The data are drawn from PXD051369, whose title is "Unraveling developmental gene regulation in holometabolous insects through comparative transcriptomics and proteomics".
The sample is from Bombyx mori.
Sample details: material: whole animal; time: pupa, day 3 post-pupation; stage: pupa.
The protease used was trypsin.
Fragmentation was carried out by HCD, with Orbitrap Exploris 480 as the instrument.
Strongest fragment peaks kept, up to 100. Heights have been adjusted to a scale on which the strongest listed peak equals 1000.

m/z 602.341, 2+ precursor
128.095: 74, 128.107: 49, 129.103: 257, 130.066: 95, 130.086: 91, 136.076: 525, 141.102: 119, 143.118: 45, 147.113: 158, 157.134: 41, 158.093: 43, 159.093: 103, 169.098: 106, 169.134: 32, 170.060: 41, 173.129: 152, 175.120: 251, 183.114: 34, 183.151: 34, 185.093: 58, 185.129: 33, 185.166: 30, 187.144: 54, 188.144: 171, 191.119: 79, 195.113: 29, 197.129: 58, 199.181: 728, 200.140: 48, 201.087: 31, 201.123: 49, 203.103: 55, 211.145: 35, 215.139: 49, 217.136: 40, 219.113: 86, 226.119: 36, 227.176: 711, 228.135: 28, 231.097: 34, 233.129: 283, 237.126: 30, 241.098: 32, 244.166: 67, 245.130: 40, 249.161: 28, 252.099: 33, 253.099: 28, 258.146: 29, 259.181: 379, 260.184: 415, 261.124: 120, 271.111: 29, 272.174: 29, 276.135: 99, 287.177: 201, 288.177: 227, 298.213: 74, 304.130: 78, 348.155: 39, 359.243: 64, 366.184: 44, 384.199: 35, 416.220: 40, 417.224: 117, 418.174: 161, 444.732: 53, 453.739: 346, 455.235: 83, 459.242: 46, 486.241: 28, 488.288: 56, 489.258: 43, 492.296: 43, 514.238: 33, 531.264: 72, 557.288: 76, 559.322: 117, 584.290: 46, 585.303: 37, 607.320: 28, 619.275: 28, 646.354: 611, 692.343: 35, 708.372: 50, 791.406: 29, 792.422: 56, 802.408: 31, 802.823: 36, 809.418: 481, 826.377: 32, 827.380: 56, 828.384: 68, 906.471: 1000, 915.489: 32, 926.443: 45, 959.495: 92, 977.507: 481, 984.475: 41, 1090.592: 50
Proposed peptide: ILAPYSAEALR (0.99)
Modified residues: none; Calculated mass: 1202.6659 Da; Share of listed intensity explained: 56%; Bond coverage: 9 of 10; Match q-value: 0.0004; Protein: 3-hydroxyacyl-CoA dehydrogenase (732951, Q1HPZ9); Location: 214-224; Organism: Bombyx mori; Neutral mass: 1202.667 Da
Annotated peaks: y1+ at 175.120, y3+ at 359.243, y4+ at 488.288, y5+ at 559.322, y6+ at 646.354, y7+ at 809.418, y8+ at 906.471, y8++ at 453.739, y9+ at 977.507, y9++ at 489.258, y10+ at 1090.592, b2+ at 227.176, b3+ at 298.213, y1-NH3+ at 158.093, y7-H2O+ at 791.406, y8-H2O++ at 444.732, y9-H2O+ at 959.495, a2+ at 199.181, int. AP-CO at 141.102, int. LA-CO at 157.134, int. AP at 169.098, int. LA at 185.129, int. AE at 201.087, int. PY-CO at 233.129, int. PY at 261.124, int. PYS at 348.155, int. PYSAEA at 619.275, Imm-Y at 136.076